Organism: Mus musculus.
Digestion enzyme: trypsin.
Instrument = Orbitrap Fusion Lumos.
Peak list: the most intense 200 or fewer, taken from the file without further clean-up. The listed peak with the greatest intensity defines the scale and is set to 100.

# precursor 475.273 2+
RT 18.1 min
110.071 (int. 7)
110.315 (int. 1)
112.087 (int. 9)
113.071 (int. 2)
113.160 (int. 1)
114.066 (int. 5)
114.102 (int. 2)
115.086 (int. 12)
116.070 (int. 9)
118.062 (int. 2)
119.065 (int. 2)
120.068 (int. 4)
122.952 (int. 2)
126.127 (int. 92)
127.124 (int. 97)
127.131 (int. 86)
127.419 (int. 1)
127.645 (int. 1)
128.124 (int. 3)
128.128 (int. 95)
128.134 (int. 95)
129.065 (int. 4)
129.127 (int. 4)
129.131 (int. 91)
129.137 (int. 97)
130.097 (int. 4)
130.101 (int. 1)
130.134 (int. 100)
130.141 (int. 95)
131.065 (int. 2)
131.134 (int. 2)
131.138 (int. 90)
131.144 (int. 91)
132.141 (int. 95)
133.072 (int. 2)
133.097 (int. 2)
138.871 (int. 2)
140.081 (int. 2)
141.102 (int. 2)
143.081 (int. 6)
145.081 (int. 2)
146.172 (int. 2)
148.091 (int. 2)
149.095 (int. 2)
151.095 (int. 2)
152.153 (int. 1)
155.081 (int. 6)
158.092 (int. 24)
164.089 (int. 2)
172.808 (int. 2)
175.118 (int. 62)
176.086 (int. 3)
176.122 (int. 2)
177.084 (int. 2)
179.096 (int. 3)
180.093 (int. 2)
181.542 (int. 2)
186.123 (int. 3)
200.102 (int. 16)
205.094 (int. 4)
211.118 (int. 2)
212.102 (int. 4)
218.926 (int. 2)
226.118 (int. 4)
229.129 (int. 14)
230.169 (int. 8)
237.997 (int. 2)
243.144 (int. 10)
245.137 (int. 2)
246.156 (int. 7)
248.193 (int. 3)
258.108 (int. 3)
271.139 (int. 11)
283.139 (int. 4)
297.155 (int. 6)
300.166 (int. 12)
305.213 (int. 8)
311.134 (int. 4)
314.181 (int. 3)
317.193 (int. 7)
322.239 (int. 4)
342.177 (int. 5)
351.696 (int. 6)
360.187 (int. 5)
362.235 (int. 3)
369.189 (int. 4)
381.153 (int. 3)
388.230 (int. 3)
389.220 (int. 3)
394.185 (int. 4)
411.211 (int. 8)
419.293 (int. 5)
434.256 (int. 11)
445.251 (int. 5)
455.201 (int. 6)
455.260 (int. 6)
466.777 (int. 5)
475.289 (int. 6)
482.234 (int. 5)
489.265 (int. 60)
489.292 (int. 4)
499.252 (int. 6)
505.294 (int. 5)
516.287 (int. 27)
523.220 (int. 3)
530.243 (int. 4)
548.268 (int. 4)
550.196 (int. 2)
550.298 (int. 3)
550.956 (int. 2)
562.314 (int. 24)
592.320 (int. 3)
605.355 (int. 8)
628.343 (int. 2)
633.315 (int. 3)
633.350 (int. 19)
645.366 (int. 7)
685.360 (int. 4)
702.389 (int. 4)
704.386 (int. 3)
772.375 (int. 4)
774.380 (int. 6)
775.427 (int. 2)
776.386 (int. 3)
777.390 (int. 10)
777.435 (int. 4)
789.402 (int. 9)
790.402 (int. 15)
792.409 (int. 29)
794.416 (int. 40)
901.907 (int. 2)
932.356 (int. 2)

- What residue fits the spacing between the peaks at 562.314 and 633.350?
  The spacing comes out at 71.036. That corresponds to alanine (A), residue mass 71.037.

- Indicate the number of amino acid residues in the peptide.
  Residue count: 7.

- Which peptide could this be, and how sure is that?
  [TMTpro]-EAGAAAR, near certain

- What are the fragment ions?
  175.12 y1, 246.16 y2, 317.19 y3, 388.23 y4, 445.25 y5, 516.29 y6, 434.26 b1, 505.29 b2, 562.31 b3, 633.35 b4, 704.39 b5, 775.43 b6, 158.09 y1-NH3, 229.13 y2-NH3, 300.17 y3-NH3, 605.36 a4, 200.10 int. AGA, 271.14 int. AGAA, 112.09 immonium R-NH3, 305.21 whole tag, 126.13 reporter ion, 127.12 reporter ion, 127.13 reporter ion, 128.12 reporter ion, 128.13 reporter ion, 128.13 reporter ion, 129.13 reporter ion, 129.13 reporter ion, 129.14 reporter ion, 130.13 reporter ion, 130.14 reporter ion, 131.13 reporter ion, 131.14 reporter ion, 131.14 reporter ion, 132.14 reporter ion, 176.12 y1 iso1

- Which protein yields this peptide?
  Ubiquitin thioesterase otulin (Otulin, Q3UCV8), residues 24 to 30.